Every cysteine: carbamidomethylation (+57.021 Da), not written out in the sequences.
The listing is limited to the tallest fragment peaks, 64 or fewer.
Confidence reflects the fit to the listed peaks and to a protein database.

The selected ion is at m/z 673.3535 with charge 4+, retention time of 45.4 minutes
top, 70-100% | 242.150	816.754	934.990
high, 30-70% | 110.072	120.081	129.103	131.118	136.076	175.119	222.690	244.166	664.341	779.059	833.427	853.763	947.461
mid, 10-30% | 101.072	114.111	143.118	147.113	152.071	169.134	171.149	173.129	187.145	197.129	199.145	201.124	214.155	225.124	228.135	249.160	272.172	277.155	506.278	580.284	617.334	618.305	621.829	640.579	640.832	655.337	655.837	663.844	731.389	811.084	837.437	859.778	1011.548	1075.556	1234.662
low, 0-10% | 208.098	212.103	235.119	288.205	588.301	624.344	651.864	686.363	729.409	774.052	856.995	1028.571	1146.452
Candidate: IQLSQNHPVYISPHKNETMLSPR as its M+1 isotope
Reliability: 90%
Modified residues: none
Elemental formula: C118H189N35O35S
Theoretical neutral mass: 2688.3806 Da
Share of listed intensity explained: 41%
Backbone bonds with an ion: 9 of 22
Protein: Retinoblastoma-like protein 2 (RBL2, Q08999)
Protein positions: 1048-1070
Protein's organism: Homo sapiens
Order taken from the database: I1-Q2, S4-H7, P8-S12, P13-H14, E17-S21
Peak identities:
imm Q: 101.07
imm H: 110.07
imm Y: 136.08
y1+: 175.12
a2+: 214.16
b2-NH3+: 225.12
y4-NH3++: 228.14
b2+: 242.15
y2+: 272.17
y11++: 655.34
y11++ isotope: 655.84
y6-H2O+: 686.36
y20+++: 779.06
y21+++: 816.75
y7+: 833.43
y16++: 934.99
y8+: 947.46
y9+: 1075.56

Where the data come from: Sampled organism(s): Homo sapiens. Conditions of this sample: material: kidney tissue; method: LC-MS/MS, Q Exactive HF. Cleaved with trypsin. These are HCD spectra.